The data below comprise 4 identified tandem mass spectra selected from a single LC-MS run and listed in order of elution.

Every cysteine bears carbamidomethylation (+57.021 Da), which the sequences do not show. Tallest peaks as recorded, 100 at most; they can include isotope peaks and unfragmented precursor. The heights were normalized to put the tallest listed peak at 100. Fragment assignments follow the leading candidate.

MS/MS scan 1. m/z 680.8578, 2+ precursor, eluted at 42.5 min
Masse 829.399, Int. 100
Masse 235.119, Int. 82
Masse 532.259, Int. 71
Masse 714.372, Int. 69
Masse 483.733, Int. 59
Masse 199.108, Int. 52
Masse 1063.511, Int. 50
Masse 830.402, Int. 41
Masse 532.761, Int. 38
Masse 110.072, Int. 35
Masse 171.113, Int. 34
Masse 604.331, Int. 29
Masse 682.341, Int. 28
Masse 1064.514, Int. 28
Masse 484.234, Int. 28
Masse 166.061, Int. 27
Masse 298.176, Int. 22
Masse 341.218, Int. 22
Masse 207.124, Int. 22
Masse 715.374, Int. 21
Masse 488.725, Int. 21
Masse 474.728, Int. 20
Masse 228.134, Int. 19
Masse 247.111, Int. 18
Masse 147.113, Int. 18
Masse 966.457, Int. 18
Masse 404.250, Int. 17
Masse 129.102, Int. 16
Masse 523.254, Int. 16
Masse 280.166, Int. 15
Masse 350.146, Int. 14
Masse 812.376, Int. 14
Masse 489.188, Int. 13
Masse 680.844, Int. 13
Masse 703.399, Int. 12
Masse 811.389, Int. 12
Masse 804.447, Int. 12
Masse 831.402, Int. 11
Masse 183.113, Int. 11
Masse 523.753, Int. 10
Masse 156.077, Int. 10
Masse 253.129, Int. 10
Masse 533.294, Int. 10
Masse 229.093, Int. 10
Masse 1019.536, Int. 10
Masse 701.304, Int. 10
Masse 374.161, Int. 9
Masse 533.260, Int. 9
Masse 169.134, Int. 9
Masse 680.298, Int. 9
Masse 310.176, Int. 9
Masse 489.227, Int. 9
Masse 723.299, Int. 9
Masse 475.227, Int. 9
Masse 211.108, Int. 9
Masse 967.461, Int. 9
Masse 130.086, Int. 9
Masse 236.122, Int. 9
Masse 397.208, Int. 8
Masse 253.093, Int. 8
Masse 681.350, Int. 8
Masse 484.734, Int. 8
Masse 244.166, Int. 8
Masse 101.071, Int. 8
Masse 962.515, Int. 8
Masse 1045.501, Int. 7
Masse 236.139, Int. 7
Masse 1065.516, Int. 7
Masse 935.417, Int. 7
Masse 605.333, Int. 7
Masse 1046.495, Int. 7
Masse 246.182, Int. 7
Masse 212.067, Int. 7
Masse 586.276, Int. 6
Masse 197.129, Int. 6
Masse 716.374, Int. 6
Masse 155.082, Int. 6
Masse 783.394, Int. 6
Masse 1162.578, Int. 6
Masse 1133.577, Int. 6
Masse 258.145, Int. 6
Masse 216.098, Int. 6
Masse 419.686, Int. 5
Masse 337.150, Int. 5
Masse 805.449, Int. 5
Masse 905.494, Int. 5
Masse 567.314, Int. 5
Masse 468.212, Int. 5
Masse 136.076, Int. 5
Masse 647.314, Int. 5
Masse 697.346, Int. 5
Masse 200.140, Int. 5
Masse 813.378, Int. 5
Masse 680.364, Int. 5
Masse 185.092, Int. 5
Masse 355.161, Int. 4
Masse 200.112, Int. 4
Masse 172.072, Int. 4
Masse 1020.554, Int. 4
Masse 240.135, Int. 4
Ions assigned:
y6: 604.33
b2: 228.13
y1: 147.11
y4: 404.25
y1-18: 129.10
y7: 703.40
b9-17: 811.39
y8: 804.45
y5: 533.29
y11: 1019.54
b2-17: 211.11
y1-17: 130.09
y10: 962.52
y6+i: 605.33
y2: 246.18
y12: 1133.58
y8+i: 805.45
y9: 905.49
a2: 200.14
Interpretation: INNGGTTVAEGTVK
Confidence: 0.99
Other possibilities: -
Mass error: +1.2 ppm | Share of listed intensity explained: 14% | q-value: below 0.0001 | Neutral mass: 1359.701 Da

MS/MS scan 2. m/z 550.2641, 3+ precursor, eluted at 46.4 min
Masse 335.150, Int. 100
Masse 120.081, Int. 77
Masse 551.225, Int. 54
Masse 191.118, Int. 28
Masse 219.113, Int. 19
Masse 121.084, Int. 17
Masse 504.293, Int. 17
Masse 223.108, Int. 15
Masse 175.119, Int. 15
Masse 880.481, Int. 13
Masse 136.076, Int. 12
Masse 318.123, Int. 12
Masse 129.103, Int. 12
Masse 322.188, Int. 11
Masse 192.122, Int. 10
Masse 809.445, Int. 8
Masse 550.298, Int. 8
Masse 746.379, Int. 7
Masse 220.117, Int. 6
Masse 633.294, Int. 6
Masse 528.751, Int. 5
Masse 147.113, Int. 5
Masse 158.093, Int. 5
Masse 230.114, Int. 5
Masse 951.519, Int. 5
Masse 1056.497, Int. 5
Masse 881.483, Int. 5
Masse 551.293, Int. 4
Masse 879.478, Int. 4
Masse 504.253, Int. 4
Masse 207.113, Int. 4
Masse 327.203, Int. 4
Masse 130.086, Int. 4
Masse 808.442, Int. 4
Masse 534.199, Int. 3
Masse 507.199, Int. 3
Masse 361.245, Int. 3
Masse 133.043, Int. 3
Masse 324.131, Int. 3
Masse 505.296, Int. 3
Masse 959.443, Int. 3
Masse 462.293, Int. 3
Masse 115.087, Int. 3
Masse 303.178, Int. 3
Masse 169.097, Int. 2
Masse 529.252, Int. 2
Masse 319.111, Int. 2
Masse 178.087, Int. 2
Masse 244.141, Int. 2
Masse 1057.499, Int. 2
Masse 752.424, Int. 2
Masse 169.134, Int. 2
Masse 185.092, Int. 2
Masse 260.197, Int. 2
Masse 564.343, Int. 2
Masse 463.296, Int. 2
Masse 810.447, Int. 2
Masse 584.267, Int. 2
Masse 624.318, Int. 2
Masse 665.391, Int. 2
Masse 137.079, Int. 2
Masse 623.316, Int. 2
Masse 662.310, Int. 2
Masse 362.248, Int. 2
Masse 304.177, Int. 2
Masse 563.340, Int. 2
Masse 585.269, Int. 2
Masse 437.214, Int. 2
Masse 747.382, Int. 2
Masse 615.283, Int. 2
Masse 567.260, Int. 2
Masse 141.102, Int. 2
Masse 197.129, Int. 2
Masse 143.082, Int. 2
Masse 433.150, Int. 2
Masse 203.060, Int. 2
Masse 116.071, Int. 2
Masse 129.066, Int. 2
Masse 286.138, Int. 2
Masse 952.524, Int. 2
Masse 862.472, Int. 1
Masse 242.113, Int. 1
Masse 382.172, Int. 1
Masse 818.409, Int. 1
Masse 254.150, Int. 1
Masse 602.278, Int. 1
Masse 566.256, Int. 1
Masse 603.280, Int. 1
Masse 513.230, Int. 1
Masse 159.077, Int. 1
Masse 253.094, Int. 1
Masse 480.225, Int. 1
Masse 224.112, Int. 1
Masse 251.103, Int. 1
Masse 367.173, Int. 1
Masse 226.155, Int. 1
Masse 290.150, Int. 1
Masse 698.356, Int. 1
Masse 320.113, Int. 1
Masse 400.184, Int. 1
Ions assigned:
a2: 223.11
y1: 175.12
imm. Y: 136.08
y9^2: 528.75
y1-17: 158.09
y9: 1056.50
y8: 959.44
y2: 303.18
y9^2+i: 529.25
y9+i: 1057.50
imm. Y+i: 137.08
y5: 662.31
y8^2: 480.23
a2+i: 224.11
b2: 251.10
Interpretation: SYDVKPPAETEEQR
Confidence: 0.90
Other possibilities: -
Mass error: -2.2 ppm | Share of listed intensity explained: 12% | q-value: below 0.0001 | Neutral mass: 1647.770 Da

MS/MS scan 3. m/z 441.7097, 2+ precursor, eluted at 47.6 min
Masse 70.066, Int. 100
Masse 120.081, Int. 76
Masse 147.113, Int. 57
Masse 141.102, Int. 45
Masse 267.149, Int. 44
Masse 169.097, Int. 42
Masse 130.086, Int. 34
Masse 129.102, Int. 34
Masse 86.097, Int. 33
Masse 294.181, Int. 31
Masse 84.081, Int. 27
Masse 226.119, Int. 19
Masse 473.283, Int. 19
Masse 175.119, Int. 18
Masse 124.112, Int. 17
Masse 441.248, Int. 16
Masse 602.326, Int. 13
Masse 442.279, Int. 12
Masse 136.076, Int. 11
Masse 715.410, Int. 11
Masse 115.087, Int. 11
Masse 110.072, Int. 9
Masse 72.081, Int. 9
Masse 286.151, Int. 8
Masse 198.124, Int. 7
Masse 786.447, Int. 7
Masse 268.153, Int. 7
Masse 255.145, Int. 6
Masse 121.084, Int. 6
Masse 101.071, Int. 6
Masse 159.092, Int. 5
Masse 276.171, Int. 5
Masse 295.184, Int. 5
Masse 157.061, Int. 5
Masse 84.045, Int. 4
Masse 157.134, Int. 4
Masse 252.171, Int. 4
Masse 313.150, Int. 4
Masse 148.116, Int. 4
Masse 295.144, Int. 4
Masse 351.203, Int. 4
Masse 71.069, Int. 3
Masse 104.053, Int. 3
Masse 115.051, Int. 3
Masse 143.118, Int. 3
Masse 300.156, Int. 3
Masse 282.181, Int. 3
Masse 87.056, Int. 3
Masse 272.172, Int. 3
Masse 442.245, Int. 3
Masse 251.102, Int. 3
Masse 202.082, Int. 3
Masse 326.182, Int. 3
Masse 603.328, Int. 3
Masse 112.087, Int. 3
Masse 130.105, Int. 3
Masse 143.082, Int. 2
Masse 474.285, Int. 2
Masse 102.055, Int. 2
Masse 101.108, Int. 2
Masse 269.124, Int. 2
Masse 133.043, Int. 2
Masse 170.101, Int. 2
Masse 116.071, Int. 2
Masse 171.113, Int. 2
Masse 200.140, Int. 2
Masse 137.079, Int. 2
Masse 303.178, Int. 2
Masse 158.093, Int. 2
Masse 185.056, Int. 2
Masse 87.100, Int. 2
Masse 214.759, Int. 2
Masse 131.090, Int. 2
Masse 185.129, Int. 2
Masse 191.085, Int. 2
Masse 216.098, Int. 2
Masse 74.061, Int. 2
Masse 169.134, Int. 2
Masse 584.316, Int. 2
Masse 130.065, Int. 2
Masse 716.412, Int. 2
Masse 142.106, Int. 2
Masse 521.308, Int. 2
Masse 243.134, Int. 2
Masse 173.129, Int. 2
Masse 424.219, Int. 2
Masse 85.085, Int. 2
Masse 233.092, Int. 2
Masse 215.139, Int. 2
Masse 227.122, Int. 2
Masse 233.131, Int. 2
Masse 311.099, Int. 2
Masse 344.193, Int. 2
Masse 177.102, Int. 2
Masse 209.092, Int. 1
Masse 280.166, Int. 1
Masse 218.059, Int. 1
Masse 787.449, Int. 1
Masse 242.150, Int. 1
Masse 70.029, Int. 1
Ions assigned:
imm. F: 120.08
y1: 147.11
y1-17: 130.09
y1-18: 129.10
imm. L/I: 86.10
y2: 294.18
imm. K-17: 84.08
imm. F+i: 121.08
y2-18: 276.17
y2+i: 295.18
y1+i: 148.12
y3: 351.20
imm. N: 87.06
b2: 202.08
y1-18+i: 130.11
imm. K: 101.11
imm. C(cam): 133.04
b2-17: 185.06
imm. L/I+i: 87.10
y1-17+i: 131.09
y5: 521.31
imm. K-17+i: 85.09
Interpretation: SNCGLGFK
Confidence: 0.90
Other possibilities: SNCGIGFK (0.05)
I/L variants: identical fragment masses.
Mass error: -1.9 ppm | Share of listed intensity explained: 37% | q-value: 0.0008 | Neutral mass: 881.405 Da

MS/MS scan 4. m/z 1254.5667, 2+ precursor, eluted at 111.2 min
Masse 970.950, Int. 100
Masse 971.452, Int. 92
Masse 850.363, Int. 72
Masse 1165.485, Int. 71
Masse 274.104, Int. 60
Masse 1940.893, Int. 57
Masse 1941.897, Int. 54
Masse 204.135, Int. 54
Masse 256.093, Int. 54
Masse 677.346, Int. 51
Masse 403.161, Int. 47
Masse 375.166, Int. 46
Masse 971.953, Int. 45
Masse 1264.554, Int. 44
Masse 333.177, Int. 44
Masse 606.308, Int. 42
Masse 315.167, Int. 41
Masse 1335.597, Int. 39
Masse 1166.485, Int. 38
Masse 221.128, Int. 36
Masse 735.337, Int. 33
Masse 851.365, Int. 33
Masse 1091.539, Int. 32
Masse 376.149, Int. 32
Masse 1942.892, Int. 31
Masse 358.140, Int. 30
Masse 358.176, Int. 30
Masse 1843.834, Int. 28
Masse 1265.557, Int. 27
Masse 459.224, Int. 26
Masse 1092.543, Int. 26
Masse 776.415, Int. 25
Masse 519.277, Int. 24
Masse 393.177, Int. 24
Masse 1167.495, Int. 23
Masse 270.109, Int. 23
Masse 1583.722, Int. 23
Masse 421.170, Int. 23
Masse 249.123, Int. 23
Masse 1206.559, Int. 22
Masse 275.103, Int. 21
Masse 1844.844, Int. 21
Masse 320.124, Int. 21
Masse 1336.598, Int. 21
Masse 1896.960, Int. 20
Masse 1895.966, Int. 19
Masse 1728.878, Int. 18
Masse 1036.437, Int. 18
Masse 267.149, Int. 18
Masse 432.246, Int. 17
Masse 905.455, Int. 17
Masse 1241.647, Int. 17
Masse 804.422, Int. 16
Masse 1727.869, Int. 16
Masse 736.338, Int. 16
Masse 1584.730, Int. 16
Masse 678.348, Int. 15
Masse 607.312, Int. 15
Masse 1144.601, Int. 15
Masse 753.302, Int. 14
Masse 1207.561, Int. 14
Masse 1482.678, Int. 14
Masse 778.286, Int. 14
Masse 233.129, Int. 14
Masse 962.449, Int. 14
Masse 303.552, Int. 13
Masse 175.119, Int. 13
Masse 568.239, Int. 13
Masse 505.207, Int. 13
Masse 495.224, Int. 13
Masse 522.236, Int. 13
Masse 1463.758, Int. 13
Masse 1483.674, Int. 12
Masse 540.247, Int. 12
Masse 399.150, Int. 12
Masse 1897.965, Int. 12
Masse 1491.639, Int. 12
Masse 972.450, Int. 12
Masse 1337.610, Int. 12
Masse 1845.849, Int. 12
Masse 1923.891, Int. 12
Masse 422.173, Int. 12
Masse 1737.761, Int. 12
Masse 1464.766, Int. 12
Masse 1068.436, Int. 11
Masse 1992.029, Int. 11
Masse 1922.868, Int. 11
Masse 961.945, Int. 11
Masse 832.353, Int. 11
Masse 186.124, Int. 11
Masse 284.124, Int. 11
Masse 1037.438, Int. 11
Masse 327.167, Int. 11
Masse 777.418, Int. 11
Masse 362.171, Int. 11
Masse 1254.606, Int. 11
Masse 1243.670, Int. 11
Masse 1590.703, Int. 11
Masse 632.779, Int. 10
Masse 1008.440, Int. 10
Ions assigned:
y17^2: 970.95
y17^2+i: 971.45
b3: 274.10
y17: 1940.89
y17+i: 1941.90
y2: 204.14
b3-18: 256.09
y7: 677.35
b4-18: 403.16
y17^2+2i: 971.95
y3: 333.18
y6: 606.31
y3-18: 315.17
y12: 1335.60
internal TF-28: 221.13
internal PPYTFE: 735.34
y10: 1091.54
y17+2i: 1942.89
internal PPY: 358.18
y16: 1843.83
internal PPYT: 459.22
y10+i: 1092.54
y8: 776.42
y5: 519.28
a4: 393.18
y14: 1583.72
b4: 421.17
internal TF: 249.12
y11: 1206.56
y16+i: 1844.84
y12+i: 1336.60
y4: 432.25
y9: 905.46
internal PPYTFE+i: 736.34
y14+i: 1584.73
y7+i: 678.35
y6+i: 607.31
y11+i: 1207.56
y13: 1482.68
y17-18^2+i: 962.45
b5: 568.24
y13+i: 1483.67
a5: 540.25
y17^2+3i: 972.45
y12+2i: 1337.61
y16+2i: 1845.85
b4+i: 422.17
y17-18: 1922.87
y17-18^2: 961.95
y2-18: 186.12
y8+i: 777.42
internal PYT: 362.17
b9-18: 1008.44
Interpretation: GDTFFPPYTFEDWEVASSVEGK
Confidence: 0.99
Other possibilities: -
Mass error: +0.8 ppm | Share of listed intensity explained: 62% | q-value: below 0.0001 | Neutral mass: 2507.119 Da

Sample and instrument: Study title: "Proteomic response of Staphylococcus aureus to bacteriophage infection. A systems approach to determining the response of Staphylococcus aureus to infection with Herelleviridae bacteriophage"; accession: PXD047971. Source species: Staphylococcus aureus. Digest: trypsin. The experiment used Q Exactive HF as its mass spectrometer.